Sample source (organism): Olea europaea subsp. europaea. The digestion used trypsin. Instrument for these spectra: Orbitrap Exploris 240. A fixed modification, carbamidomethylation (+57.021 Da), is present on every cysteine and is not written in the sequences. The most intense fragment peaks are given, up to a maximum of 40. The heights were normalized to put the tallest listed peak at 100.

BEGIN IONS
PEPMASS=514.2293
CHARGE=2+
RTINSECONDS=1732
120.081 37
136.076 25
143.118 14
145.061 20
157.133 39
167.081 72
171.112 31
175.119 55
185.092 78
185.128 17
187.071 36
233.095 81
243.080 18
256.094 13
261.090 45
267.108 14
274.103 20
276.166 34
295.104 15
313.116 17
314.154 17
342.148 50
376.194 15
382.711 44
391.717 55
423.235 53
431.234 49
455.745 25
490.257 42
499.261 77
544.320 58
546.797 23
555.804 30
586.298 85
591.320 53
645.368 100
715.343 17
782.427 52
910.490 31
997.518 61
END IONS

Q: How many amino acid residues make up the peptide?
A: 9 residues in total.

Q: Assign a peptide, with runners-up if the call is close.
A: [Gln->pyro-Glu]-QGSGEYFTR
How sure: 99%

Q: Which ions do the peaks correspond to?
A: imm F = 120.081 | imm Y = 136.076 | y1 = 175.119 | b3 = 256.094 | internal-SGE = 274.103 | y2 = 276.166 | b4-H2O = 295.104 | b4 = 313.116 | y3 = 423.235 | y4 = 586.298 | y5 = 715.343

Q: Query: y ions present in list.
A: y1, y2, y3, y4 and y5.